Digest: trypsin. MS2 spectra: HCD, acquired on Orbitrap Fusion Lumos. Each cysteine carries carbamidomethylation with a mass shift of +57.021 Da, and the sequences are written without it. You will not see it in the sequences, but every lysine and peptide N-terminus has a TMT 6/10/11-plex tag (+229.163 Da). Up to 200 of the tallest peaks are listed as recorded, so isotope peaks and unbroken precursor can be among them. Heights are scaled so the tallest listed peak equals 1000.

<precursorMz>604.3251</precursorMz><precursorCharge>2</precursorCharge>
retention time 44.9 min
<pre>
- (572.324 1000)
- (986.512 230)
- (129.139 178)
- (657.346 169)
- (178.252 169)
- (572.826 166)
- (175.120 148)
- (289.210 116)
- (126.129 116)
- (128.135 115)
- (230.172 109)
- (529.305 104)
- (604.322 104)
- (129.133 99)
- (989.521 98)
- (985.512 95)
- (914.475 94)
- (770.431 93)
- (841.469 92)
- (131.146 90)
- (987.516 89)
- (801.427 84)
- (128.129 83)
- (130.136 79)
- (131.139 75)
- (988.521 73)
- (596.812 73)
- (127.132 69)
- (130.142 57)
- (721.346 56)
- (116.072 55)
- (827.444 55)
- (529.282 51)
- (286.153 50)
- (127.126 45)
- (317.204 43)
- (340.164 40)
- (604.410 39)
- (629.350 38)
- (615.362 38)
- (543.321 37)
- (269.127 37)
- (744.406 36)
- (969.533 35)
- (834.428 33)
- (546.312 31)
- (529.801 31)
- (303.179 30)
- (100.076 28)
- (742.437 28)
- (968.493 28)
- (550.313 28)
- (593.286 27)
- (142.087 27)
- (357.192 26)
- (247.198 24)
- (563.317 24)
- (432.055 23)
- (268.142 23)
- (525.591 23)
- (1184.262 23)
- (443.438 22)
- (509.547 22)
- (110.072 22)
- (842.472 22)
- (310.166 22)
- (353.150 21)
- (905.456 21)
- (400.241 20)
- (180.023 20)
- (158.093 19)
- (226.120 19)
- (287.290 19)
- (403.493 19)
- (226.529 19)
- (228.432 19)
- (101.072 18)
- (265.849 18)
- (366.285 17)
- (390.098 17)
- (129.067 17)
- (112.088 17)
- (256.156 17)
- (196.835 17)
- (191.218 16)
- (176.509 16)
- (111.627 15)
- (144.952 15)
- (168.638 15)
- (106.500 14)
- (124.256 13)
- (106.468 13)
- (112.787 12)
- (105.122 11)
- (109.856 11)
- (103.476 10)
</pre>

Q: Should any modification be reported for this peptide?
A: The answer is yes: oxidation on M2.

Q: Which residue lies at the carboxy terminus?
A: Residue: arginine (R).

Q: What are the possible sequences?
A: SM(ox)EQIAQR (confident)

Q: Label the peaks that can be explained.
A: imm. Q 101.072; imm. R-NH3 112.088; reporter 126.129; reporter 127.126; reporter 127.132; reporter 128.129; reporter 128.135; reporter 129.133; reporter 129.139; reporter 130.136; reporter 130.142; reporter 131.139; reporter 131.146; y1-NH3 158.093; y1 175.120; tag ion 230.172; y2-NH3 286.153; a1 289.210; y2 303.179; b1 317.204; y3-NH3 357.192; b2-CH4SO 400.241; b3-CH4SO 529.282; prec-CH4SO²⁺ 572.324; prec-CH4SO²⁺ 13C 572.826; b3 593.286; prec²⁺ 604.322; y5 615.362; b4-CH4SO 657.346; b4 721.346; y6 744.406; b5-CH4SO 770.431; y7-CH4SO 827.444; b5 834.428; b6-CH4SO 841.469; b6-CH4SO 13C 842.472; b7-CH4SO 969.533

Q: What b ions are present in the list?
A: b1, b3, b4 and b5.

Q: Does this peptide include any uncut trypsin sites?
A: It has none.